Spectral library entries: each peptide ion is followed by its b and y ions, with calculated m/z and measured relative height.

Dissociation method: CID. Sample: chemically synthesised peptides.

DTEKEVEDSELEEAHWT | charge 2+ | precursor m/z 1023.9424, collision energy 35
306.145;1 y2
346.124;1 b3
443.204;12 y3
474.219;4 b4
514.241;8 y4
551.246;1 y9++
603.262;15 b5
638.283;1 b11++
643.283;16 y5
673.281;1 y11++
702.330;18 b6
767.326;3 b13++
772.326;15 y6
787.336;1 y13++
802.844;2 b14++
831.373;20 b7
851.384;19 y14++
871.374;73 b15++
885.410;16 y7
915.905;10 y15++
946.400;40 b8
964.413;100 b16++
966.429;51 y16++
1033.432;2 b9
1101.485;42 y9
1162.475;9 b10
1216.512;25 y10
1275.559;10 b11
1345.554;30 y11
1404.601;13 b12
1444.623;19 y12
1533.644;10 b13
1573.665;14 y13
1604.681;19 b14
1701.760;1 y14
1741.740;4 b15
1830.803;1 y15

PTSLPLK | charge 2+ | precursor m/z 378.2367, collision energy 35
147.113;12 y1
199.108;25 b2
260.197;2 y2
279.186;1 y5++
286.140;2 b3
329.710;2 y6++
357.250;19 y3
399.224;6 b4
470.334;6 y4
496.277;4 b5
557.366;100 y5
609.361;9 b6
658.413;61 y6

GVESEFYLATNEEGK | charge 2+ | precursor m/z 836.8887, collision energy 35
286.140;1 b3
333.177;5 y3
373.172;2 b4
374.677;1 y7++
431.219;1 y8++
462.219;8 y4
502.214;7 b5
512.751;1 y9++
576.262;36 y5
586.285;1 y10++
649.283;15 b6
677.310;79 y6
694.322;1 y12++
748.347;100 y7
758.844;8 y13++
808.378;1 y14++
812.346;30 b7
861.431;63 y8
925.430;56 b8
996.467;51 b9
1024.495;56 y9
1097.515;25 b10
1171.563;51 y10
1211.558;6 b11
1300.606;6 y11
1340.600;10 b12
1387.638;10 y12
1469.643;18 b13
1516.680;2 y13
1526.665;5 b14

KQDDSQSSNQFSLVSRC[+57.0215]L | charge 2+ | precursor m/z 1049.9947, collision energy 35
292.133;1 y2
372.188;14 b3
448.234;11 y3
487.215;50 b4
535.266;91 y4
555.292;2 y9++
574.247;6 b5
612.314;1 y10++
633.273;1 b11++
634.334;55 y5
699.346;2 y12++
702.305;12 b6
733.331;2 b13++
747.418;38 y6
763.375;2 y13++
789.337;11 b7
806.891;3 y14++
826.382;1 b15++
834.450;90 y7
864.404;2 y15++
876.369;10 b8
904.432;27 b16++
921.918;3 y16++
981.519;57 y8
984.447;39 b17++
985.947;32 y17++
990.412;16 b9
1109.577;28 y9
1118.471;18 b10
1223.620;34 y10
1265.539;25 b11
1310.652;42 y11
1352.571;10 b12
1397.684;65 y12
1465.655;20 b13
1525.743;13 y13
1564.724;44 b14
1612.775;100 y14
1651.756;4 b15
1727.802;36 y15
1807.857;1 b16
1842.829;31 y16
1970.887;3 y17

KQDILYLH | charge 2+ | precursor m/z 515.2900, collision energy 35
156.077;42 y1
243.140;1 b4++
257.161;6 b2
269.161;30 y2
273.158;1 y4++
372.188;13 b3
381.213;1 b6++
387.213;1 y6++
432.224;26 y3
451.243;5 y7++
485.272;13 b4
545.308;24 y4
598.356;18 b5
658.392;19 y5
761.419;30 b6
773.419;46 y6
874.503;100 b7
901.478;50 y7

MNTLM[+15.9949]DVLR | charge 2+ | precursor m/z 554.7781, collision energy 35
175.119;14 y1
246.091;42 b2
288.203;27 y2
325.171;1 y5++
347.138;19 b3
381.713;3 y6++
387.271;12 y3
432.236;18 y7++
460.222;16 b4
489.258;27 y8++
502.298;27 y4
607.258;6 b5
649.334;66 y5
722.285;8 b6
762.418;44 y6
821.353;10 b7
863.466;100 y7
934.437;14 b8
977.508;19 y8

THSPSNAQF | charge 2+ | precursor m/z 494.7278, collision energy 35
166.086;23 y1
239.114;4 b2
294.145;15 y2
326.146;3 b3
348.159;19 b7++
365.182;6 y3
412.188;100 b8++
444.204;1 y8++
479.225;3 y4
510.231;2 b5
566.257;1 y5
624.274;13 b6
663.310;4 y6
695.311;24 b7
750.342;4 y7
823.369;57 b8